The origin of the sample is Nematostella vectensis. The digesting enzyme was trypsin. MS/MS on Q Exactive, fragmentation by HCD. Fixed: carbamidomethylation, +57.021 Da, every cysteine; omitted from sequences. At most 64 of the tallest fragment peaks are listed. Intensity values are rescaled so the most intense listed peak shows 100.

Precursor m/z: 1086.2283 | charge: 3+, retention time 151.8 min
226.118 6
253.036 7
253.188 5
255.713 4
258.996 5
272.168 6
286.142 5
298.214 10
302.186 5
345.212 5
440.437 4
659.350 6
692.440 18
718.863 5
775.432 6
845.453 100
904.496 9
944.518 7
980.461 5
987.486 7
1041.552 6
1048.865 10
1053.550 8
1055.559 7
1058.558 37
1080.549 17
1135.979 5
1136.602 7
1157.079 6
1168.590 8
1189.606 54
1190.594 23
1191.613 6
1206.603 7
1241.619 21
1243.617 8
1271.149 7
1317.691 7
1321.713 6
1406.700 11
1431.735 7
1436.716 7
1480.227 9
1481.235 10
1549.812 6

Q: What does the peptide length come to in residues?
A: A total of 28 residues.

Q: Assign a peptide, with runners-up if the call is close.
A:
1) LAIFSDKFQTGLDLEFNKMNVPESFLPR, probability 0.99

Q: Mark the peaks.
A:
y2	272.168
b3	298.214
y11^2+	659.350
b13^2+	718.863
b7	775.432
y7	845.453
b8-18	904.496
y8	944.518
y18^2+	1053.550
y9	1058.558
prec-17^3+	1080.549
b20^2+	1157.079
y10	1189.606
b11-17	1191.613
b21^2+	1206.603
y21^2+	1241.619
y11	1317.691
b12	1321.713
y24^2+	1406.700
y12	1431.735
b13	1436.716
y25^2+	1480.227
b14	1549.812

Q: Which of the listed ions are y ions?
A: y2, y7, y8, y9, y10, y11, y12, y18, y21, y24 and y25.

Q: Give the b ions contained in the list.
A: b3, b7, b12, b13, b14, b20 and b21.

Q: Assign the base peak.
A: The ion observed at m/z 845.453 is y7. It represents the last 7 residues (PESFLPR), charge 1+.

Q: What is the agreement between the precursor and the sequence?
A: With a calculated m/z of 1086.2286, the error comes to -0.2 ppm.